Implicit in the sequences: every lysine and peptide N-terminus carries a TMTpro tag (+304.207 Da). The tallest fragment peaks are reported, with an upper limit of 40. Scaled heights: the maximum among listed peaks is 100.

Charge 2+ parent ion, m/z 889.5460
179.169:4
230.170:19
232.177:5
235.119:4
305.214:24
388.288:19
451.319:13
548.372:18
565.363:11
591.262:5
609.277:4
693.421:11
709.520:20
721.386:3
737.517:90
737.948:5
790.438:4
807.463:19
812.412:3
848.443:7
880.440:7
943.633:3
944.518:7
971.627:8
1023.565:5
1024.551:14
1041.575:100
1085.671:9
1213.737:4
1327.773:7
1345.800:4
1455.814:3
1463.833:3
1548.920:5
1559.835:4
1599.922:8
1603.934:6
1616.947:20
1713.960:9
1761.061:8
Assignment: KPHNQNK
Match confidence: almost certain, 99%
Modifications: only the fixed ones | Precursor mass error: -0.3 ppm | Explained intensity: 67% | Bond coverage: 6 of 6 | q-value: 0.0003 | Order taken from the database: none
Annotation: internal-PH at 235.119; intact tag at 305.214; y1 at 451.319; y2 at 565.363; internal-PHNQN at 591.262; y3 at 693.421; a1 at 709.520; b1 at 737.517; y4-NH3 at 790.438; y4 at 807.463; a3 at 943.633; y5 at 944.518; b3 at 971.627; y6-NH3 at 1024.551; y6 at 1041.575; b4 at 1085.671; b5 at 1213.737; b6 at 1327.773

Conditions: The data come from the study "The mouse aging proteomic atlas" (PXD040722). Sample origin: Mus musculus. Proteolytic enzyme: trypsin. Data acquired on Orbitrap Fusion Lumos.